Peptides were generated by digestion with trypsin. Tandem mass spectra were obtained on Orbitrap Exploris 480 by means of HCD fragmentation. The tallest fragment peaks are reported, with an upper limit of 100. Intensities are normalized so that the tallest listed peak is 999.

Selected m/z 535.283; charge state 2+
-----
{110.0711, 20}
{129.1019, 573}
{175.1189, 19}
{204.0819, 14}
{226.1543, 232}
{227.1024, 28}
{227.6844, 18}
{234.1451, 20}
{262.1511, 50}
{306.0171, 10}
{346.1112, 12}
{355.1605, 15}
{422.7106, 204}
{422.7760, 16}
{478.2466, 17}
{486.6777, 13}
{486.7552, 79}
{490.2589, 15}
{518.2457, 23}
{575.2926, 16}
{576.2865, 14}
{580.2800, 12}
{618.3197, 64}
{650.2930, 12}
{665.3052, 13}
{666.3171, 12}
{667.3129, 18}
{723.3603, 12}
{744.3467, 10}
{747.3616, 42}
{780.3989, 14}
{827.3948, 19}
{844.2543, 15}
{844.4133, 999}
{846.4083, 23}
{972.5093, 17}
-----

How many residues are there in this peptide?
The peptide has 9 residues.

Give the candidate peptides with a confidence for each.
PKPEQVESR
Certainty: 99%

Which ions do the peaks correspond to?
m/z 175.1189: y1
m/z 226.1543: b2
m/z 227.1024: int. PE
m/z 262.1511: y2
m/z 355.1605: int. PEQ
m/z 422.7106: y7^2+
m/z 478.2466: y8-NH3^2+
m/z 486.7552: y8^2+
m/z 490.2589: y4
m/z 618.3197: y5
m/z 747.3616: y6
m/z 827.3948: y7-NH3
m/z 844.4133: y7
m/z 972.5093: y8

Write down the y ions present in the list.
y1, y2, y4, y5, y6, y7 and y8.